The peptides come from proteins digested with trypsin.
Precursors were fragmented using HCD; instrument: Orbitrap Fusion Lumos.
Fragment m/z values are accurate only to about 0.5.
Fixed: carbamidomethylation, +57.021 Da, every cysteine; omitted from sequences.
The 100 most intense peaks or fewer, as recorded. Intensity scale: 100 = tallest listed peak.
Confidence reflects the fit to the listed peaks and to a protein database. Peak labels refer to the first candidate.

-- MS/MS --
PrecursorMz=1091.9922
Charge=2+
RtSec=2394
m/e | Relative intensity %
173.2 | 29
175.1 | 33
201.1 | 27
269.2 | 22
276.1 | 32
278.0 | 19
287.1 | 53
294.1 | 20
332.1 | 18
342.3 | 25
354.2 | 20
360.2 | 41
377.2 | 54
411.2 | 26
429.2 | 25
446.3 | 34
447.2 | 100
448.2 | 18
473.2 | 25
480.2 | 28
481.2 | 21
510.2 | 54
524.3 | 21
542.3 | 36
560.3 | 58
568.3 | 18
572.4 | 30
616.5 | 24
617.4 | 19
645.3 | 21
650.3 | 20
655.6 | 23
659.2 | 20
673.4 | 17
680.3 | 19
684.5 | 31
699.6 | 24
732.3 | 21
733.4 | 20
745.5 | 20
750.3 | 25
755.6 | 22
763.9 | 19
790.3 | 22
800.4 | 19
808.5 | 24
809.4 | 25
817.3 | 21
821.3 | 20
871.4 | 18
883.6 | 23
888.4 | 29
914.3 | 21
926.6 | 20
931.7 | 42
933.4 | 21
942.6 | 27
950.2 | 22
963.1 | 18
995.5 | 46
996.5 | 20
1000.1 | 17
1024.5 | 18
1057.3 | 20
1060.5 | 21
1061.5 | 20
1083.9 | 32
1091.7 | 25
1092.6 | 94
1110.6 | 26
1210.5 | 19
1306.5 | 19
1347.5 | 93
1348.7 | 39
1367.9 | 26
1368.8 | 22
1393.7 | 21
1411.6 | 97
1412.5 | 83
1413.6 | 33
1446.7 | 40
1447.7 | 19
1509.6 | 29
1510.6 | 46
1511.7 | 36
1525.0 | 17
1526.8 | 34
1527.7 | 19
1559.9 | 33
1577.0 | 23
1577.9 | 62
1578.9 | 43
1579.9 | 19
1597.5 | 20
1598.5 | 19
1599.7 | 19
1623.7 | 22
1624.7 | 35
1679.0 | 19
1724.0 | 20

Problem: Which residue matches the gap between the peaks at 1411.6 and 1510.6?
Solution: The gap equals 99.0 and corresponds to valine (V), which has a residue mass of 99.1.

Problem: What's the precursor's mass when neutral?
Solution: Taking the proton mass 1.00728 off the m/z and then multiplying by 2 gives 2181.970 Da.

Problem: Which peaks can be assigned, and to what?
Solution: 294.1 [y2] | 510.2 [y4] | 680.3 [y6] | 809.4 [y7] | 995.5 [y9] | 1110.6 [y10] | 1411.6 [y13] | 1510.6 [y14] | 1623.7 [y15] | 926.6 [y17++] | 201.1 [b2] | 332.1 [b3] | 447.2 [b4] | 560.3 [b5] | 673.4 [b6] | 276.1 [y2-H2O] | 429.2 [b4-H2O] | 542.3 [b5-H2O] | 173.2 [a2] | 645.3 [a6] | 448.2 [b4 isotope] | 996.5 [y9 isotope] | 1412.5 [y13 isotope] | 1511.7 [y14 isotope]

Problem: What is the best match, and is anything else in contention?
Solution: SIMDILVGEDDGEEGLSEM[+15.9949]K, high, 99%